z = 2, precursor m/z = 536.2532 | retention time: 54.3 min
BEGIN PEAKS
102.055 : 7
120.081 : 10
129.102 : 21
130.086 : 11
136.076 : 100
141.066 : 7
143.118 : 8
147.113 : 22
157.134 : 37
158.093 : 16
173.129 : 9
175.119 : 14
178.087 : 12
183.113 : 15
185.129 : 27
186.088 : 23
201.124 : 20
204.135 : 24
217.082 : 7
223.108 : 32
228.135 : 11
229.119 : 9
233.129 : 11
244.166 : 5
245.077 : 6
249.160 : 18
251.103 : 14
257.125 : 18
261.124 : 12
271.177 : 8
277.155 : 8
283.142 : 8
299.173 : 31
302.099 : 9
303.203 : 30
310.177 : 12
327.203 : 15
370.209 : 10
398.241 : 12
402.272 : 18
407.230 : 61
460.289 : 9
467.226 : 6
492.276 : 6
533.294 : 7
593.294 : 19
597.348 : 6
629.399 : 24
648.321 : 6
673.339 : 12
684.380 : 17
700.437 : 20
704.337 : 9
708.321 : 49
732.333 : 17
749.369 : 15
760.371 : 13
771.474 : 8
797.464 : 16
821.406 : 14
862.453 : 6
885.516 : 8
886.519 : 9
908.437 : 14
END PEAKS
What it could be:
#1 YSIN(+0.98)GEPYK [99%]
Formula: C49H70N10O17
Monoisotopic mass: 1070.4920 Da
Error: -0.2 ppm
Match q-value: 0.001
Protein: Uncharacterized protein (HMPREF0397_1285, D5RDK0)
Measured neutral mass: 1070.492 Da
Order taken from the database: G5-E6
Assignments:
- y1, 147.11
- y2, 310.18
- y3, 407.23
- y5, 593.29
- y6, 708.32
- y7, 821.41
- y8, 908.44
- b2, 251.10
- y1-H2O, 129.10
- y1-NH3, 130.09
- a2, 223.11
- int(N(+0.98)GE), 302.10
- imm. E, 102.06
- imm. Y, 136.08

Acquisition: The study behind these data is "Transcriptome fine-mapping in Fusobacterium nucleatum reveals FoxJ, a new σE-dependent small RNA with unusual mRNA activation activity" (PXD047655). Species of origin: Fusobacterium nucleatum subsp. nucleatum ATCC 23726. The sample: strain: ATCC 23726; material: cells; genome: NZ_CP028109.1. Proteins were proteolysed with trypsin. Acquired on Orbitrap Fusion with HCD.